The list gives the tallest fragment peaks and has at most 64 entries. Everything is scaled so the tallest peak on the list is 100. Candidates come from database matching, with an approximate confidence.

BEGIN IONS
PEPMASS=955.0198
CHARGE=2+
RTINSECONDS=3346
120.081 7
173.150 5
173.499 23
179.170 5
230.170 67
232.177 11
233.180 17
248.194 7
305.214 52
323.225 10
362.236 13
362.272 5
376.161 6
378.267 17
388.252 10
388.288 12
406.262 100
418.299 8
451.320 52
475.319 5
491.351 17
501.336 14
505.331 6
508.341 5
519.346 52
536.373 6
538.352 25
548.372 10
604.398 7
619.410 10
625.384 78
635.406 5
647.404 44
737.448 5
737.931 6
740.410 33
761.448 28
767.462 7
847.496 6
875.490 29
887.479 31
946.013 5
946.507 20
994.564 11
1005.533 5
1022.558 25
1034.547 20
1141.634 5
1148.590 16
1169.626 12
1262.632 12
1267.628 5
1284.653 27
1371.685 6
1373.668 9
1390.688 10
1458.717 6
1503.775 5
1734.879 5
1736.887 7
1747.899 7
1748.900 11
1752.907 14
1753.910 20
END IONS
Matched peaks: 120.081 (imm. F), 305.214 (cleaved tag), 376.161 (int. NNF), 378.267 (a1), 406.262 (b1), 451.320 (y1), 491.351 (a2), 501.336 (b2-18), 519.346 (b2), 538.352 (y2), 619.410 (a3), 625.384 (y3), 647.404 (b3), 740.410 (y4), 761.448 (b4), 847.496 (a5), 875.490 (b5), 887.479 (y5), 946.013 (precursor-18^2), 946.507 (precursor-17^2), 994.564 (a6), 1005.533 (b6-17), 1022.558 (b6), 1034.547 (y6), 1141.634 (a7), 1148.590 (y7), 1169.626 (b7), 1262.632 (y8), 1267.628 (b8-17), 1284.653 (b8), 1371.685 (b9), 1373.668 (y9-17), 1390.688 (y9), 1458.717 (b10), 1503.775 (y10)
Suggested sequence: (tmtpro)-TIQNNFFDSSK(tmtpro)
Confidence in the match: 99%
Modified residues: a TMTpro tag on the N-terminus and a TMTpro tag on K11
Formula: C73[13C]14H135N17[15N]4O26
Monoisotopic mass: 1908.0238 Da
Matched intensity: 72%
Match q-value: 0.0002

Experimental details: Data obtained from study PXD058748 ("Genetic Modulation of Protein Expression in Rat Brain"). The sample is from Rattus norvegicus. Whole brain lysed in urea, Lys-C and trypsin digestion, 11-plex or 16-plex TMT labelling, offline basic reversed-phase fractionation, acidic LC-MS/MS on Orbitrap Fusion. Recorded for this sample: material: whole brain. The protease used was trypsin. Data were collected with HCD fragmentation on Orbitrap Fusion.